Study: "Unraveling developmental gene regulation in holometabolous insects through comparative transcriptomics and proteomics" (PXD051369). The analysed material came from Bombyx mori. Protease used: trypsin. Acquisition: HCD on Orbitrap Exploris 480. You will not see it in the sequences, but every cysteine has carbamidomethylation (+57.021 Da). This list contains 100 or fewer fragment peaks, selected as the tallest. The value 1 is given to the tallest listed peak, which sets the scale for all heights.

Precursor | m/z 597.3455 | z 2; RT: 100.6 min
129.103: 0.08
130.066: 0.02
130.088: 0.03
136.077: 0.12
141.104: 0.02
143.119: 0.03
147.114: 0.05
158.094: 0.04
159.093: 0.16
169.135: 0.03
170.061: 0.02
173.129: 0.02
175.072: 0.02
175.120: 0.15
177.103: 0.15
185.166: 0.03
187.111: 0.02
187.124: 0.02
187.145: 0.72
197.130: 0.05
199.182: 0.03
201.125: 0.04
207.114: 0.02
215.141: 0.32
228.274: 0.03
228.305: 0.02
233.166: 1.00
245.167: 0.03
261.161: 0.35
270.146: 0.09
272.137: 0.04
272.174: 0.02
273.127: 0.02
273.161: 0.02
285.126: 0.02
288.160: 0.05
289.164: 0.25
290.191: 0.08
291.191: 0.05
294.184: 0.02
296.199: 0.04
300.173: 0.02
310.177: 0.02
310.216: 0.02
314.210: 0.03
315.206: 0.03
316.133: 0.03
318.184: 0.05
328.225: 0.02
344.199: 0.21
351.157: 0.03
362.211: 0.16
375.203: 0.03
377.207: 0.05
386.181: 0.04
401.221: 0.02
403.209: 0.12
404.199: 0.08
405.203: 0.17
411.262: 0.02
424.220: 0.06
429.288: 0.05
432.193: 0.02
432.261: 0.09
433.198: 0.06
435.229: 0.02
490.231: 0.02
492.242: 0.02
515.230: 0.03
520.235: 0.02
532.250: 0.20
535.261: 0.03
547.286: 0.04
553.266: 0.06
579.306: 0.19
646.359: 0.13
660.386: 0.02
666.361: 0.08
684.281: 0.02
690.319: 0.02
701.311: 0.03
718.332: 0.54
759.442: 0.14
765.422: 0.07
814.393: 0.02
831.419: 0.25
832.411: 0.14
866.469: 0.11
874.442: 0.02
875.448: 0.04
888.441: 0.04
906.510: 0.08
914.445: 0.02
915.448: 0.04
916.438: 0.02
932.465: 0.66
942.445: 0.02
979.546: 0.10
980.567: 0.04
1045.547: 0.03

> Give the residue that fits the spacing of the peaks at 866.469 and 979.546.
Measured gap 113.077 versus residue mass 113.084: a match to leucine or isoleucine (L/I).

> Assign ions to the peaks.
mz,ion
147.114,y1 +K
310.177,y2 +Y
424.220,y3 +N
553.266,y4 +E
666.361,y5 +I
765.422,y6 +V
866.469,y7 +T
979.546,y8 +L
215.141,b2 +TL
328.225,b3 +L
129.103,y1-H2O
130.088,y1-NH3
535.261,y4-H2O
197.130,b2-H2O
310.216,b3-H2O
411.262,b4-H2O
187.145,a2
136.077,immonium Y

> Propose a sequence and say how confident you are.
TLLTVIENYK
Estimated confidence: 99%
Probable second peptide in the scan: FITLWENNR (2+, m/z 596.81): y1 175.120, b2 261.161, y2 289.164, b3 362.211, y3 403.209, y4 532.250, y5 718.332, y6 831.419, y7 932.465, y8 1045.547